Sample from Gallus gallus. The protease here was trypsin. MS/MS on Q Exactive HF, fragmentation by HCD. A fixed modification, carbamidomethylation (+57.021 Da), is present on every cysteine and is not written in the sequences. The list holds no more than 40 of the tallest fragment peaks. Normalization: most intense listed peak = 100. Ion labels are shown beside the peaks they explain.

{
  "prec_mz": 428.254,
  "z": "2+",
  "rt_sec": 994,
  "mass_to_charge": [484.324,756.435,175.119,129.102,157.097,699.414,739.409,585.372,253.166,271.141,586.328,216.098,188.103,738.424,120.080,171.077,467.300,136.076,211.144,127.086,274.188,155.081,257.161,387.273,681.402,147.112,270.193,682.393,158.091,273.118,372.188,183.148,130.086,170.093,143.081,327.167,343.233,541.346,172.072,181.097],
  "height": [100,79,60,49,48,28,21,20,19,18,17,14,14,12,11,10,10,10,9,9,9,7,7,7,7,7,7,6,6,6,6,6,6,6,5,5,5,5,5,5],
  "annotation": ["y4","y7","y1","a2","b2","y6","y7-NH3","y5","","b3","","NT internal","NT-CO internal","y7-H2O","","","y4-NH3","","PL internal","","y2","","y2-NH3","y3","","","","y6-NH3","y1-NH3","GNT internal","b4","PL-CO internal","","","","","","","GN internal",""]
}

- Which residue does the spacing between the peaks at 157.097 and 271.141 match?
  Gap: 114.044 | Match: asparagine (N) | Residue mass: 114.043

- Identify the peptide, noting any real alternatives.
  VGNTPLVR - confident, 99%

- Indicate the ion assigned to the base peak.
  The peak at m/z 484.324 comes from y4, that is, the last 4 residues (PLVR), charge 1+.

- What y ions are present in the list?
  y1, y2, y3, y4, y5, y6 and y7.

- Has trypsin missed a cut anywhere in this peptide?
  No, none.